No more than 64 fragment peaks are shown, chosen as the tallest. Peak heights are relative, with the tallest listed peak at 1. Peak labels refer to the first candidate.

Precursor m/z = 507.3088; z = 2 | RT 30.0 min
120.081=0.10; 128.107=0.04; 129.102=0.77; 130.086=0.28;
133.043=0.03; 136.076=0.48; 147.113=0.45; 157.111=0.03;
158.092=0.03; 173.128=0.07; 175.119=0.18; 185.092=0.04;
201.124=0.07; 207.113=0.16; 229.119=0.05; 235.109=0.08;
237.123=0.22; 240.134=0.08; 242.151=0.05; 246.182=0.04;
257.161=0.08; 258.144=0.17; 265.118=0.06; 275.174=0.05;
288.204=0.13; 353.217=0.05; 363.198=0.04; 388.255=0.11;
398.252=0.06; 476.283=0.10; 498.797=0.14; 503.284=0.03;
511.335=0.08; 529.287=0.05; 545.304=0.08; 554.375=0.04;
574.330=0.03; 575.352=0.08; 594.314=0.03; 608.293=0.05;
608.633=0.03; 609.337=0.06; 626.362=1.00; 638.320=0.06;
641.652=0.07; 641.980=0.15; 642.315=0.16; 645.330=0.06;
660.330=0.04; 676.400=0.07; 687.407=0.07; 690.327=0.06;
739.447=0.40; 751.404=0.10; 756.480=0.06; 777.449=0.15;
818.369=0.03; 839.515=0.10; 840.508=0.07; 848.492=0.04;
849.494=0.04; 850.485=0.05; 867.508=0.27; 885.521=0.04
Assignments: y1-H2O 129.102, y1-NH3 130.086, y1 147.113, int(LD-CO) 201.124, int(LD) 229.119, int(QL) 242.151, y2-H2O 257.161, y2-NH3 258.144, y2 275.174, y3 388.255, b3 398.252, p-NH3^2 498.797, y4 503.284, b4 511.335, b5-NH3 609.337, b5 626.362, b6 739.447, a7 839.515, b7-H2O 849.494, b7-NH3 850.485, b7 867.508
Putative peptide: RQLLDLQK (0.99)
Chemical formula: C44H80N14O13
Intensity explained: 55%
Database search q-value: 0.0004
Measured neutral mass: 1012.603 Da
Order not shown by the fragments: R1-L3
Likely also present: YATTVITSR/2 at m/z 506.28, with y1 175.119, b2 235.109, y3 363.198, y4 476.283, y5 575.352, y6 676.400, y7 777.449

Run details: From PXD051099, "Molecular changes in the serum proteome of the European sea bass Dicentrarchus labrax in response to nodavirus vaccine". The sample is from Dicentrarchus labrax. Conditions of this sample: material: blood serum. The proteins underwent trypsin digestion. For these measurements the instrument was Orbitrap Exploris 480.